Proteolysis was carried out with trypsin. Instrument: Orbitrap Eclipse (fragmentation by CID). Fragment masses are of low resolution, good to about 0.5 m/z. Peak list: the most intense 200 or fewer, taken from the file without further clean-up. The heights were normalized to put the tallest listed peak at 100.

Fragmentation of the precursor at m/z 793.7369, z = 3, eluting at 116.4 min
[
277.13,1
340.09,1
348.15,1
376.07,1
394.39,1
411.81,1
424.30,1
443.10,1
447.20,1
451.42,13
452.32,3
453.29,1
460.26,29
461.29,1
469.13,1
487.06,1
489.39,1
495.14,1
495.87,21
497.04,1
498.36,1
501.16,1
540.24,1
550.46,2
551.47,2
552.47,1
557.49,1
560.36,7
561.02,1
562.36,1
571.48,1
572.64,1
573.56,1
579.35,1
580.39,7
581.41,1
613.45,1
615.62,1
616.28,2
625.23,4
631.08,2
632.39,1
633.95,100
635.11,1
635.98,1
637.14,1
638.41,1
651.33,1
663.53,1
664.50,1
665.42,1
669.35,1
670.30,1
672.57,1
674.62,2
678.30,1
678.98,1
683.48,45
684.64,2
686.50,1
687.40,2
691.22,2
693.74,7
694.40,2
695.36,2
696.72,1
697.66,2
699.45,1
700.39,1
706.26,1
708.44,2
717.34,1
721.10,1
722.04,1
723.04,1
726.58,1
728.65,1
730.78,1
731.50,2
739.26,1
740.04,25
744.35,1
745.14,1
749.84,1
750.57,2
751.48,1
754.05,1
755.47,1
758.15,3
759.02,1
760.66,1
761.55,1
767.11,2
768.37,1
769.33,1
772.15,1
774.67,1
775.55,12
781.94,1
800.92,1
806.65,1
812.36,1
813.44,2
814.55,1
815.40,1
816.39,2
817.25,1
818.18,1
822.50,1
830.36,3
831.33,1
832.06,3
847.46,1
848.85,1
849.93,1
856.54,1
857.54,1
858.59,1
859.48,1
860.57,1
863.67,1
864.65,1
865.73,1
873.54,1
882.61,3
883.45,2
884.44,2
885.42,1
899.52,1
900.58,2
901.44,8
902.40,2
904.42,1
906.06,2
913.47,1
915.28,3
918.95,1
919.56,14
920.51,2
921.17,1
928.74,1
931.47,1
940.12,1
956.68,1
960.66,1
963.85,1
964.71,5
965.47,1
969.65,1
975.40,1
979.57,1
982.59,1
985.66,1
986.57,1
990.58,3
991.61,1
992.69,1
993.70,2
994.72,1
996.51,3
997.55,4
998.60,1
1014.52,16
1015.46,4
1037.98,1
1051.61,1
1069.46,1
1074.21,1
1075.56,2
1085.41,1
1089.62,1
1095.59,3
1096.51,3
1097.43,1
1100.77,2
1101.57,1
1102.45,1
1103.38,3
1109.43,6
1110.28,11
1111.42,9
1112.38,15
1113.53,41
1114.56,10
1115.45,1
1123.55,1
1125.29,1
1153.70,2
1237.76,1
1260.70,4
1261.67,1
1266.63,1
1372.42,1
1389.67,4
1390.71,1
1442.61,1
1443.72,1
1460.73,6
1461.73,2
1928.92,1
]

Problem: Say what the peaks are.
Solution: y2 (580.39) | y5 (919.56) | y5 2+ (460.26) | y6 (990.58) | y6 2+ (495.87) | y7 2+ (560.36) | y8 2+ (633.95) | y9 2+ (683.48) | y10 2+ (740.04) | y11 2+ (775.55) | y12 2+ (832.06) | y13 2+ (882.61) | b8 (830.36) | b9 (901.44) | b10 (1014.52) | b11 (1113.53) | b12 (1260.70) | b13 (1389.67) | b14 (1460.73) | b17 2+ (900.58) | b10-H2O (996.51) | b10-NH3 (997.55) | b11-H2O (1095.59) | b11-NH3 (1096.51) | y1 or b9 2+ (451.42) | y2 isotope (581.41) | b8 isotope (831.33) | b9 isotope (902.40) | y5 isotope (920.51) | y6 isotope (991.61) | b10-NH3 isotope (998.60) | b10 isotope (1015.46) | b11-NH3 isotope (1097.43) | b11 isotope (1114.56) | b12 isotope (1261.67) | b13 isotope (1390.71) | b14 isotope (1461.73)

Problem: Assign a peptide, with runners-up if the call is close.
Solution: AEDNADTLALVFEAPNQEK[TMTpro] (near certain, 99%)

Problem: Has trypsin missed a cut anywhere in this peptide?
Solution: Count: 0.